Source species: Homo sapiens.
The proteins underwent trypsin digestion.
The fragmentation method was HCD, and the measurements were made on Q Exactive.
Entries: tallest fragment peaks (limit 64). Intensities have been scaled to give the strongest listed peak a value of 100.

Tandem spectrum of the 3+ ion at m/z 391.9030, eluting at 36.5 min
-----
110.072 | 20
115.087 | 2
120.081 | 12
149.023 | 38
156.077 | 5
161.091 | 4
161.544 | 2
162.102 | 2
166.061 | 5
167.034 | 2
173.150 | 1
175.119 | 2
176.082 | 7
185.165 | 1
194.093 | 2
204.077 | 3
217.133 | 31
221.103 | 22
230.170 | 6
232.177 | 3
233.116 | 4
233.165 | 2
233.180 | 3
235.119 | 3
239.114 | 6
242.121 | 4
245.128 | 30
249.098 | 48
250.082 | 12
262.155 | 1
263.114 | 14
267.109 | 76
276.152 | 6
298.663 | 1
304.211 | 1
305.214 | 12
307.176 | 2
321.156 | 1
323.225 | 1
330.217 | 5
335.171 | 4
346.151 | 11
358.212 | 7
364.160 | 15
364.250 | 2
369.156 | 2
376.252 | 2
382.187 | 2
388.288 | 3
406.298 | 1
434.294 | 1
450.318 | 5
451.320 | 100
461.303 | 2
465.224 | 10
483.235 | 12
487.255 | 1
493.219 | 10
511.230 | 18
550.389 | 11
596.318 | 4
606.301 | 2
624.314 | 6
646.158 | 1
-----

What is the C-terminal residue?
K, lysine.

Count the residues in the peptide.
A total of 7 residues.

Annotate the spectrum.
451.320,y1+ +K[+304.2071]
550.389,y2+ +V
267.109,b2+ +EH
364.160,b3+ +P
511.230,b4+ +F
624.314,b5+ +L
434.294,y1-NH3+
249.098,b2-H2O+
346.151,b3-H2O+
493.219,b4-H2O+
606.301,b5-H2O+
239.114,a2+
483.235,a4+
596.318,a5+
217.133,int(PF-CO)
235.119,int(HP)
245.128,int(PF)
358.212,int(PFL)
382.187,int(HPF)
110.072,imm H
120.081,imm F
305.214,cleaved tag

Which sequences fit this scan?
EHPFLVK[+304.2071], probability 98%

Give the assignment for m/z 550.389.
What appears at m/z 550.389 is y2+, namely the last 2 residues (VK), charge 1+.